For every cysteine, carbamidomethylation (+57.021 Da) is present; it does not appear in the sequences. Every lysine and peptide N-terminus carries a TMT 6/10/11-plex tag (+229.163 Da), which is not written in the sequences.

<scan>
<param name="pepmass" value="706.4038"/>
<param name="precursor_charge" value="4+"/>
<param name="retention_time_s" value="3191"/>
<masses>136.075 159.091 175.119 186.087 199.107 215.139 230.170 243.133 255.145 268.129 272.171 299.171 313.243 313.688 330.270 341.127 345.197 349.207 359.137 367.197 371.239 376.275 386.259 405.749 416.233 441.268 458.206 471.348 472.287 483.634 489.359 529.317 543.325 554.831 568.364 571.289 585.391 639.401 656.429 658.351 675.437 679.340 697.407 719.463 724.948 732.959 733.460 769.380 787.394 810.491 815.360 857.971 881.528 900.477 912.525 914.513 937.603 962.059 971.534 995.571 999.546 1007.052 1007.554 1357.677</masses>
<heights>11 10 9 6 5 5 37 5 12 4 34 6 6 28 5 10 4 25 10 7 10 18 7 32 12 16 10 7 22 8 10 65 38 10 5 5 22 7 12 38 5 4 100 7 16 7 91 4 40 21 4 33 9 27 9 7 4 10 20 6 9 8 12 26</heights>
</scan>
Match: DALPALANLKPTCVLEDATVPR (prob. 99%)
Modifications: only the fixed ones | Molecular formula: C119[13C]8H214N30[15N]2O37S | Bond coverage: 18 of 21 | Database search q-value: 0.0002 | Protein: FAD-binding protein (DQK91_10490, A0A6P1ZFW2) | Residues: 325-346 | Order not shown by the fragments: P4-A5, P11-C13
What each peak is: 175.119 = y1; 186.087 = int AN; 199.107 = int PT; 215.139 = int LE-CO; 230.170 = whole tag; 243.133 = int LE; 255.145 = y2-NH3; 272.171 = y2; 299.171 = int LAN; 341.127 = int PTC-H2O; 345.197 = b1; 359.137 = int PTC; 371.239 = y3; 416.233 = b2; 458.206 = int PTCV; 471.348 = int LK; 472.287 = y4; 529.317 = b3; 543.325 = y5; 571.289 = y10-H2O++; 585.391 = int NLK; 656.429 = int ANLK; 658.351 = y6; 679.340 = y12++; 697.407 = b5; 724.948 = b10-NH3++; 733.460 = b10++; 769.380 = y7-H2O; 787.394 = y7; 810.491 = b6; 857.971 = y13++; 881.528 = b7; 900.477 = y8; 912.525 = b13++; 914.513 = y14++; 962.059 = b14++; 971.534 = y15++; 995.571 = b8; 999.546 = y9; 1007.052 = y16++; 1007.554 = y16++ isotope; 1357.677 = y12

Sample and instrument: Species sampled: Oceanidesulfovibrio marinus. Cleaved with trypsin. Recorded with HCD fragmentation (instrument: Q Exactive Plus).